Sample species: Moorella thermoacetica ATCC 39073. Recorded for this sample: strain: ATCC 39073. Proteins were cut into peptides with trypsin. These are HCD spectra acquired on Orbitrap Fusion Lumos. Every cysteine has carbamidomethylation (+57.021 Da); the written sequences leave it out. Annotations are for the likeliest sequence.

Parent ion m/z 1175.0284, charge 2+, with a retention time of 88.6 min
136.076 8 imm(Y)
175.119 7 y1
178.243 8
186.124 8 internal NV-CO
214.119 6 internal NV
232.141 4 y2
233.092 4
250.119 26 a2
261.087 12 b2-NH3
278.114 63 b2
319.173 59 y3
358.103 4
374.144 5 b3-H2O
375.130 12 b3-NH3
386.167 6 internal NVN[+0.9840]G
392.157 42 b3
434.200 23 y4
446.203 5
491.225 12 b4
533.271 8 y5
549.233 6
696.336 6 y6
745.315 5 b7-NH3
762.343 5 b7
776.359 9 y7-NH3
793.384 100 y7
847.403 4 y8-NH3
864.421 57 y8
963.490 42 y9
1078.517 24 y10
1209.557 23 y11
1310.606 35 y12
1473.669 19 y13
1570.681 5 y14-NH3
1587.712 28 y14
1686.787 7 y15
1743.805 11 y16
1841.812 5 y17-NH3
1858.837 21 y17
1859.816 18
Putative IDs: {"NYNVN[+0.9840]GVNYTMDVAPYVDSGR": "99%"}
Mods: deamidation on N5
Error: +1.8 ppm
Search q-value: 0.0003
Protein's organism: Moorella thermoacetica